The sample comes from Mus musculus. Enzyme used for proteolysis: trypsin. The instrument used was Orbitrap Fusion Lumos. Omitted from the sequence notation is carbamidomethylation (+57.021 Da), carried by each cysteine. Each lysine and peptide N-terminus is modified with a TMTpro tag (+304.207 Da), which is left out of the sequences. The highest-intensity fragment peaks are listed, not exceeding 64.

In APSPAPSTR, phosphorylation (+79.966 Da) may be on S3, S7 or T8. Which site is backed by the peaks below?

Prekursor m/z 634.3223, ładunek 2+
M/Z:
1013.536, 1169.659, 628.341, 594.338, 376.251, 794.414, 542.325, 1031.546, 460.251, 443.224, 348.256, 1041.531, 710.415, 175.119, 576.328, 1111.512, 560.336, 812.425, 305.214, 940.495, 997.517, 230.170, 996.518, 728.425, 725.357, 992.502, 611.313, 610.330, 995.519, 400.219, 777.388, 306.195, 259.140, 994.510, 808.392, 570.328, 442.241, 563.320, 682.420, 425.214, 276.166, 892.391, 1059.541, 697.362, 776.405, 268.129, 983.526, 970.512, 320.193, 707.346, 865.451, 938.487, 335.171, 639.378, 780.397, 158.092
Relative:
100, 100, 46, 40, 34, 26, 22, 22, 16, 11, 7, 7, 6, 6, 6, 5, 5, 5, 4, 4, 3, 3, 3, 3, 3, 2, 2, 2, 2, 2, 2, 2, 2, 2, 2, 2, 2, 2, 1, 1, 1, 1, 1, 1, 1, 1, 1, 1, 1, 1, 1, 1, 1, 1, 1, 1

The ions y(4) at 460.251, y(6) at 628.341 and b(5) at 808.392 fit S3 and not S7. Placement on S3 fits y(4) at 460.251, y(6) at 628.341 and b(5) at 808.392; placement on T8 does not. So it is S3: APS[Phospho]PAPSTR.

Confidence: confident
Peak identities:
- 628.341: y(6)
- 376.251: b(1)
- 794.414: y(8)-H3PO4
- 542.325: b(3)-H3PO4
- 460.251: y(4)
- 443.224: y(4)-NH3
- 348.256: a(1)
- 710.415: b(5)-H3PO4
- 175.119: y(1)
- 305.214: intact tag
- 611.313: y(6)-NH3
- 610.330: y(6)-H2O
- 259.140: y(2)-NH3
- 808.392: b(5)
- 442.241: y(4)-H2O
- 276.166: y(2)
- 892.391: y(8)
- 697.362: y(7)-H3PO4
- 639.378: b(4)-H3PO4
- 780.397: a(5)
- 158.092: y(1)-NH3